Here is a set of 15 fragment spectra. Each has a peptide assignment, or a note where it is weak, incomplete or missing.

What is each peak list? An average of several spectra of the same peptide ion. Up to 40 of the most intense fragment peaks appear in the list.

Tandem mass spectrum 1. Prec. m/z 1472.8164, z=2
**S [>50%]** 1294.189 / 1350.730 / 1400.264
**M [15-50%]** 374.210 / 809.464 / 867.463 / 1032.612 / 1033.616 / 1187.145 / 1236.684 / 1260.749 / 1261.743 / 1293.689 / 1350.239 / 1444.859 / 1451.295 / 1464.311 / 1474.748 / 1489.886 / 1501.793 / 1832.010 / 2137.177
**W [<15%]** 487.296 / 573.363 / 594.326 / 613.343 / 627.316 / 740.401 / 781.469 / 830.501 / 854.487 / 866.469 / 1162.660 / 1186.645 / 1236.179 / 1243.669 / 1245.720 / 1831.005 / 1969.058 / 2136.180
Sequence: TRLGANPVPLQLAIGAEEHFTGVVDLVK
Confidence: fairly confident
Fragment matches: 1294.189 [b25^2 M+1], 1464.311 [precursor-NH3^2], 809.464 [b8], 1293.689 [b25^2], 1187.145 [b23^2 M+1], 1236.684 [b24^2 M+1], 2137.177 [y20 M+1], 1444.859 [b14], 1832.010 [b18 M+1], 1350.239 [b26^2], 1260.749 [b12], 613.343 [b6], 1236.179 [b24^2], 1831.005 [b18], 830.501 [y8], 2136.180 [y20], 1186.645 [b23^2], 781.469 [a8], 1243.669 [y11], 573.363 [y5]

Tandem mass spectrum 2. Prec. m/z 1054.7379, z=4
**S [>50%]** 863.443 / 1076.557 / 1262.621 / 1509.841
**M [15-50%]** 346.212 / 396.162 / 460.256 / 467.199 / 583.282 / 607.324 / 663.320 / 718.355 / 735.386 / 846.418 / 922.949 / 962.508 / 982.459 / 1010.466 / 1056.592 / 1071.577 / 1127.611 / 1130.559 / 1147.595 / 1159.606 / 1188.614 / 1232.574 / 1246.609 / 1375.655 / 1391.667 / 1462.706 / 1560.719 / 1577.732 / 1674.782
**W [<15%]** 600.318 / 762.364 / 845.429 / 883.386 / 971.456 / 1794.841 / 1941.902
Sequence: TMYATLEEAIDAAREEFLADN(+0.98)P(+15.99)GIDAEDANVQQFNAQK
Confidence: fairly confident
Fragment matches: 863.443 [y7], 1262.621 [y11], 1076.557 [y9], 607.324 [y5], 460.256 [y4], 962.508 [y8], 735.386 [y6], 1577.732 [y14], 1391.667 [y12], 1147.595 [y10], 846.418 [y7-NH3], 396.162 [b3], 346.212 [y3], 1560.719 [y14-NH3], 663.320 [b6-H2O], 1462.706 [y13], 982.459 [a9], 718.355 [y6-NH3], 1130.559 [y10-NH3], 467.199 [b4], 1010.466 [b9], 971.456 [b17^2], 1941.902 [b17], 1794.841 [b16]

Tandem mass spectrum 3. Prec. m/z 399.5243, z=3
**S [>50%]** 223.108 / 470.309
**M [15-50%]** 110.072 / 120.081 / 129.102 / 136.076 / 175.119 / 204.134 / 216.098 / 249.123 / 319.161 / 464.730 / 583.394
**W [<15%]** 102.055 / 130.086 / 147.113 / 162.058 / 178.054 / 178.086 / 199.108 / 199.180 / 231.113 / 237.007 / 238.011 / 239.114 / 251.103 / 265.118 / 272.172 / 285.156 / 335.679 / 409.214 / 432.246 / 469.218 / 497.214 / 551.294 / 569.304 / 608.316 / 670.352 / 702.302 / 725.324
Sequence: SYEFTHIN(+0.98)GK
Confidence: confident
Fragment matches: 223.108 [a2], 136.076 [immonium Y], 204.134 [y2], 129.102 [y1-H2O], 120.081 [immonium F], 110.072 [immonium H], 319.161 [y3], 464.730 [y8-H2O^2], 249.123 [internal-FT], 147.113 [y1], 432.246 [y4], 130.086 [y1-NH3], 497.214 [b8^2], 670.352 [y6], 569.304 [y5], 285.156 [y5^2], 231.113 [internal-FT-H2O], 251.103 [b2], 409.214 [y7^2], 335.679 [y6^2], 102.055 [immonium E], 239.114 [internal-TH]

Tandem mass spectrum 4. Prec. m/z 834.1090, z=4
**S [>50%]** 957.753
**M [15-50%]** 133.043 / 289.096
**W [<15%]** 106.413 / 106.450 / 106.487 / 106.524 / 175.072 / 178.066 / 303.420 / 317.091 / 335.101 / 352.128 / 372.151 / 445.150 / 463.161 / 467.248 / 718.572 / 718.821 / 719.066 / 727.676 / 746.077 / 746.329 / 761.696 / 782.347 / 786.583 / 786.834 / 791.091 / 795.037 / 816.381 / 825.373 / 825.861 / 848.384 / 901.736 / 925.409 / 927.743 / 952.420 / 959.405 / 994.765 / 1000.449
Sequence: SSC(+57.02)QPAC(+57.02)C(+57.02)TTSC(+57.02)C(+57.02)RPSSSVSLLC(+57.02)RPVC(+57.02)R
Confidence: fairly confident
Fragment matches: 957.753 [y24^3], 133.043 [immonium C(cam)], 289.096 [internal-C(+57.02)Q], 901.736 [y22^3], 848.384 [y21^3], 317.091 [b3-H2O], 925.409 [y23^3], 463.161 [b4], 175.072 [b2], 795.037 [y20^3], 335.101 [b3], 727.676 [y18^3], 445.150 [b4-H2O]

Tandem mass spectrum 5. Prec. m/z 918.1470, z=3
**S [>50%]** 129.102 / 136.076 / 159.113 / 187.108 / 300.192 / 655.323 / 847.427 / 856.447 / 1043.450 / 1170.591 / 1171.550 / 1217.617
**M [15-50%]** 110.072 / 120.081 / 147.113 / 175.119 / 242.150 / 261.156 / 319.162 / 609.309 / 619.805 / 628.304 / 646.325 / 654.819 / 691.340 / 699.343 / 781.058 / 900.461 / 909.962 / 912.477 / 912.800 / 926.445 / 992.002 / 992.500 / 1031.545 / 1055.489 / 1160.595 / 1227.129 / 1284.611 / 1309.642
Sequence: SVLITQQHWDTLIGELAGVTRN(+0.98)GDK
Confidence: confident
Fragment matches: 300.192 [b3], 847.427 [y8], 187.108 [b2], 1217.617 [y12], 1170.591 [y21^2], 655.323 [b11^2], 159.113 [a2], 129.102 [y1-H2O], 319.162 [y3], 147.113 [y1], 992.500 [y18^2 M+1], 912.477 [precursor-NH3^3], 912.800 [precursor-NH3^3 M+1], 900.461 [y9-H2O], 110.072 [immonium H], 1227.129 [y22^2], 1031.545 [y10], 691.340 [y6], 609.309 [y12^2], 1309.642 [b11], 992.002 [y18^2], 242.150 [internal-LAG], 646.325 [b11-H2O^2], 1160.595 [y11]

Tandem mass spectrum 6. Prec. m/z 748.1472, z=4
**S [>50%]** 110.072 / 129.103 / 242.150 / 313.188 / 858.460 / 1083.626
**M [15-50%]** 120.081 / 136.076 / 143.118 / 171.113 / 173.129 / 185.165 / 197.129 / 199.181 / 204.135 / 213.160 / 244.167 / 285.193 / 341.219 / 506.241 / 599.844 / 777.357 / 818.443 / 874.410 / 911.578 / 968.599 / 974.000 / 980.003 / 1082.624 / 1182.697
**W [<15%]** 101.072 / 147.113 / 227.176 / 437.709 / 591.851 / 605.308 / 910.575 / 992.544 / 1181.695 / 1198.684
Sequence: TVDKNFIPKPLLDSEHYTVSVSFQPK
Confidence: tentative
Fragment matches: 129.103 [y1-H2O], 110.072 [immonium H], 173.129 [a2], 244.167 [y2], 120.081 [immonium F], 974.000 [y17^2], 818.443 [b7], 136.076 [immonium Y], 101.072 [immonium Q], 992.544 [y9], 147.113 [y1]

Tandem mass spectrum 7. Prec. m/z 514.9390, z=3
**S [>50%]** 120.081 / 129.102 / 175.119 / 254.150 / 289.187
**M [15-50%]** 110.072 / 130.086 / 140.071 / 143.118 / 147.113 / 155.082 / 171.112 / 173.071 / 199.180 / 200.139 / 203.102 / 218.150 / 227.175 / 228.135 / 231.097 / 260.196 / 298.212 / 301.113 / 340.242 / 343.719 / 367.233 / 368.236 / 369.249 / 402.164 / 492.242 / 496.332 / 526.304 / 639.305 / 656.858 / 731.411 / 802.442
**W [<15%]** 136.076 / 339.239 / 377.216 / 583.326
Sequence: TEFNHIDEIIRR
Confidence: fairly confident
Fragment matches: 120.081 [immonium F], 175.119 [y1], 203.102 [a2], 110.072 [immonium H], 231.097 [b2], 656.858 [y10^2], 526.304 [y8^2], 343.719 [y5^2], 583.326 [y9^2]

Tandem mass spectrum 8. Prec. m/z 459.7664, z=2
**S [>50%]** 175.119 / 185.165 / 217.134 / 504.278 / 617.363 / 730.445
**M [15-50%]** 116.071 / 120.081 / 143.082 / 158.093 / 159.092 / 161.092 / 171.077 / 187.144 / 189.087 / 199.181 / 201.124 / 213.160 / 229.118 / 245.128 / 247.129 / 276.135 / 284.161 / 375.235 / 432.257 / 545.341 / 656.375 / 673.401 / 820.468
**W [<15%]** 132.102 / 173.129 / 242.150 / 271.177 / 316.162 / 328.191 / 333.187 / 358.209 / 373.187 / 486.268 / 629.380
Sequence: STLIESIR
Confidence: confident
Fragment matches: 617.363 [y5], 504.278 [y4], 730.445 [y6], 175.119 [y1], 161.092 [a2], 375.235 [y3], 201.124 [internal-SI], 284.161 [b3-H2O], 189.087 [b2], 171.077 [b2-H2O], 158.093 [y1-NH3], 271.177 [y2-NH3], 486.268 [y4-H2O], 358.209 [y3-NH3], 173.129 [internal-SI-CO]

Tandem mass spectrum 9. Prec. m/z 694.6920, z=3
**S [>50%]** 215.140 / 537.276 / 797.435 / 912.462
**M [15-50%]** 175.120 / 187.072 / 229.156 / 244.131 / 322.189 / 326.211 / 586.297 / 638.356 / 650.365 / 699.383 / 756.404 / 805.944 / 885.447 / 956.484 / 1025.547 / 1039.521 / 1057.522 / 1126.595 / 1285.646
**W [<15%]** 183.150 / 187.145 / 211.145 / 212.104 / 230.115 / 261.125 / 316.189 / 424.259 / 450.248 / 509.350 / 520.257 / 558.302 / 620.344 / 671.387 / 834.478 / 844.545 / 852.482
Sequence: SRDGGIIGEATLDFISQFR
Confidence: confident
Fragment matches: 912.462 [y7], 215.140 [internal-TL], 537.276 [y4], 797.435 [y6], 699.383 [b7], 885.447 [b9], 650.365 [y5], 586.297 [b6], 1025.547 [y8], 1039.521 [b11-H2O], 956.484 [b10], 756.404 [b8], 1126.595 [y9], 175.120 [y1], 1285.646 [b13], 187.072 [internal-GE], 322.189 [y2], 671.387 [a7], 450.248 [y3], 187.145 [internal-TL-CO], 558.302 [a6], 520.257 [y4-NH3]

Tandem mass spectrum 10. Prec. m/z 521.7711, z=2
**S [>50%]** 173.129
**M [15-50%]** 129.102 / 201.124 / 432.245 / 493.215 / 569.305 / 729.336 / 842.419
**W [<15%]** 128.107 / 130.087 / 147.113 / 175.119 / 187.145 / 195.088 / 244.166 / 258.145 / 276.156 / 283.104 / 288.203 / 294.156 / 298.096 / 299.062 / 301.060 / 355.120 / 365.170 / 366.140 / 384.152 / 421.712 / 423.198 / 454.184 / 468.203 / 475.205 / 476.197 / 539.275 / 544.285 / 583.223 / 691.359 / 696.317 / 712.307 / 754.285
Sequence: TVIC(+57.02)HGVEK
Confidence: confident
Fragment matches: 173.129 [a2], 842.419 [y7], 201.124 [b2], 729.336 [y6], 129.102 [y1-H2O], 569.305 [y5], 432.245 [y4], 147.113 [y1], 130.087 [y1-NH3], 421.712 [y7^2], 195.088 [internal-HG], 258.145 [y2-H2O], 298.096 [internal-C(+57.02)H], 454.184 [internal-C(+57.02)HGV], 365.170 [y6^2], 468.203 [internal-IC(+57.02)HG], 355.120 [internal-C(+57.02)HG], 423.198 [internal-HGVE], 276.156 [y2], 712.307 [y6-NH3], 294.156 [internal-HGV]

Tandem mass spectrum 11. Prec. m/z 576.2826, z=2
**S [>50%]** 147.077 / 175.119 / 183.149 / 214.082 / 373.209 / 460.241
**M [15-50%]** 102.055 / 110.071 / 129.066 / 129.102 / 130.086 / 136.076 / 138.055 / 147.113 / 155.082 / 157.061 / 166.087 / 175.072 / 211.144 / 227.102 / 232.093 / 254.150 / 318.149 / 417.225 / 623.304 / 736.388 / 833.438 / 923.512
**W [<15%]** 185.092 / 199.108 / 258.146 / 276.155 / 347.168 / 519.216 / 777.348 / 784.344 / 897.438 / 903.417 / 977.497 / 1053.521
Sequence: SSGSPIYSPEK
Confidence: confident
Fragment matches: 373.209 [y3], 183.149 [internal-PI-CO], 214.082 [b3-H2O], 460.241 [y4], 147.077 [a2], 175.072 [b2], 147.113 [y1], 623.304 [y5], 211.144 [internal-PI], 833.438 [y7], 129.102 [y1-H2O], 136.076 [immonium Y], 157.061 [b2-H2O], 227.102 [internal-PE], 130.086 [y1-NH3], 102.055 [immonium E], 232.093 [b3], 736.388 [y6], 417.225 [y7^2], 185.092 [internal-SP], 977.497 [y9], 199.108 [internal-PE-CO], 276.155 [y2], 258.146 [y2-H2O]

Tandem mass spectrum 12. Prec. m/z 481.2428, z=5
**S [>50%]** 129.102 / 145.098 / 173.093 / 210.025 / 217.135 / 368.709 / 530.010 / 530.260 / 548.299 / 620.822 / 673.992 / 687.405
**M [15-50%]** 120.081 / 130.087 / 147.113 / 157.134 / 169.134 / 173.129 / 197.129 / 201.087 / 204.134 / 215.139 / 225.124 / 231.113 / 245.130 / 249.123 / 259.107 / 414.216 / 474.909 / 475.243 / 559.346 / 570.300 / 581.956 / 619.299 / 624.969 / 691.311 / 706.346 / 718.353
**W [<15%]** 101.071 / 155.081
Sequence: TAIPFEGERHNALDDARYQAK
Confidence: fairly confident
Fragment matches: 368.709 [y6^2], 173.093 [b2], 145.098 [a2], 673.992 [y17^3], 129.102 [y1-H2O], 624.969 [y16^3], 120.081 [immonium F], 706.346 [y18^3], 147.113 [y1], 581.956 [y15^3], 130.087 [y1-NH3], 155.081 [b2-H2O], 101.071 [immonium Q]

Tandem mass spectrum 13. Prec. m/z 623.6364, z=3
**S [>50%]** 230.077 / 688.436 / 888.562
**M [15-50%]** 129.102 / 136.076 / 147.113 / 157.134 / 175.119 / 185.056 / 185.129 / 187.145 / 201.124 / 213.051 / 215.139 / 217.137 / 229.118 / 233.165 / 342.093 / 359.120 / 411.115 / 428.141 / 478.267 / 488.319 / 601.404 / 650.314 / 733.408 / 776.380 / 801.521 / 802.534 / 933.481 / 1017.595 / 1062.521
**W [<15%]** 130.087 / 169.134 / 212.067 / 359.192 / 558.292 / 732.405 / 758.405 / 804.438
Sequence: TLEQYDVMLTQDDAVK
Confidence: tentative
Fragment matches: 187.145 [a2], 129.102 [y1-H2O], 147.113 [y1], 136.076 [immonium Y], 776.380 [y7], 215.139 [b2], 130.087 [y1-NH3]

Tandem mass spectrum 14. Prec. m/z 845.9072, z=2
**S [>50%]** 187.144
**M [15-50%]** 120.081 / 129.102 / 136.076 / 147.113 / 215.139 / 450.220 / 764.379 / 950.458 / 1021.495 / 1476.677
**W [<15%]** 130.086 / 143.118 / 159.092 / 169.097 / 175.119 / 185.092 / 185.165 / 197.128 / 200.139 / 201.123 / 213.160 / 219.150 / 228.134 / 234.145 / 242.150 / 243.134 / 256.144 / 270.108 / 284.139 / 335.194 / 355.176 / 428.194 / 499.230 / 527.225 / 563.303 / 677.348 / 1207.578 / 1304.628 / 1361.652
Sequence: TIN(+0.98)GPWAWSNIDTSK
Confidence: confident
Fragment matches: 187.144 [a2], 950.458 [y8], 1021.495 [y9], 764.379 [y7], 215.139 [b2], 147.113 [y1], 129.102 [y1-H2O], 1476.677 [y13], 450.220 [y4], 256.144 [internal-PW-CO], 284.139 [internal-PW], 1304.628 [y11], 335.194 [y3], 355.176 [internal-PWA], 677.348 [y6], 130.086 [y1-NH3], 234.145 [y2], 159.092 [immonium W], 200.139 [internal-NI-CO], 197.128 [b2-H2O], 563.303 [y5], 228.134 [internal-NI], 270.108 [internal-N(+0.98)GP], 1207.578 [y10], 1361.652 [y12]

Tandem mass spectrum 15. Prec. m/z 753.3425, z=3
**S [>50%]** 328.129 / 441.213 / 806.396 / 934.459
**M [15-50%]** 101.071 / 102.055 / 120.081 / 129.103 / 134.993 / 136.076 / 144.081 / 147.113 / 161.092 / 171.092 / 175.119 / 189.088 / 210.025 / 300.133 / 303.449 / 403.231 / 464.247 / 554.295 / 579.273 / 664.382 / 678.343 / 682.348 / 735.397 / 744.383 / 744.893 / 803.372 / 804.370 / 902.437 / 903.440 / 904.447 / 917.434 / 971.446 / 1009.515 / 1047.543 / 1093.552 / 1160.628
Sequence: TSQNSELN(+0.98)N(+0.98)MQDLVEDYKK
Confidence: tentative
Alternatives: TSQN(+0.98)SELNN(+0.98)MQDLVEDYKK (doubtful); TSQN(+0.98)SELN(+0.98)NMQDLVEDYKK (doubtful)
The doubt is over which residue is modified.
Fragment matches for the leading candidate: 806.396 [y13^2], 129.103 [y1-H2O], 101.071 [immonium Q], 682.348 [y5], 147.113 [y1], 136.076 [immonium Y], 102.055 [immonium E], 971.446 [y16^2], 161.092 [a2], 189.088 [b2], 1009.515 [y8]

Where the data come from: The sample was taken from Escherichia coli. Note that fragmentation was by HCD.